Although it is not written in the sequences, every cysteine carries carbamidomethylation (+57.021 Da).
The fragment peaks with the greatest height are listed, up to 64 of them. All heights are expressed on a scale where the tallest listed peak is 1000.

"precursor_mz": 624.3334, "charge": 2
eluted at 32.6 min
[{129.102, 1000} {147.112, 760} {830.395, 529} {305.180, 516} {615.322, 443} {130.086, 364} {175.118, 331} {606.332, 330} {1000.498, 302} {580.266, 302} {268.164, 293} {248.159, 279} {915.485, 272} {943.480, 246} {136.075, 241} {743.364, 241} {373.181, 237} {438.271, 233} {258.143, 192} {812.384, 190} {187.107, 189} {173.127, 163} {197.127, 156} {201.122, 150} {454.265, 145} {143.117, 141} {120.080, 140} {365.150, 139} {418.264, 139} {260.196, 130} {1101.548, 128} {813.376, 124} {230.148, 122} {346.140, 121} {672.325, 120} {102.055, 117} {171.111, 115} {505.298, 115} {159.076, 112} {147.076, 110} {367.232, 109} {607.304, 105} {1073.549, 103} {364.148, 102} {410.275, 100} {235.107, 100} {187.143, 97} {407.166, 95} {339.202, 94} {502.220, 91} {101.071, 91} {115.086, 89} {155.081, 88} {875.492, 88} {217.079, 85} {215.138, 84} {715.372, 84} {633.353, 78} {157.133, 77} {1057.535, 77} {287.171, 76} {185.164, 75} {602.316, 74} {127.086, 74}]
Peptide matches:
1. RTN(deam)ELGASIGTK [near certain, 98%]
Modified residues: deamidation on N3 | Calculated monoisotopic mass: 1246.6517 Da | Cleavages seen: 9 of 11 | Neutral mass: 1246.652 Da | Order not fixed by the main ion series: R1-N3
Peaks accounted for:
147.112 → y(1)
248.159 → y(2)
305.180 → y(3)
418.264 → y(4)
505.298 → y(5)
633.353 → y(7)
373.181 → b(3)
502.220 → b(4)
672.325 → b(6)
743.364 → b(7)
830.395 → b(8)
943.480 → b(9)
1000.498 → b(10)
1101.548 → b(11)
129.102 → y(1)-H2O
130.086 → y(1)-NH3
230.148 → y(2)-H2O
287.171 → y(3)-H2O
1073.549 → y(11)-H2O
812.384 → b(8)-H2O
813.376 → b(8)-NH3
715.372 → a(7)
915.485 → a(9)
615.322 → precursor-H2O(2+)
143.117 → LG-CO internal
159.076 → AS internal
171.111 → LG internal
173.127 → SI-CO internal
201.122 → SI internal
217.079 → TN(deam) internal
258.143 → SIG internal
102.055 → E immonium

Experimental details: The peptides result from digestion with trypsin. Recorded with HCD fragmentation (instrument: Q Exactive Plus).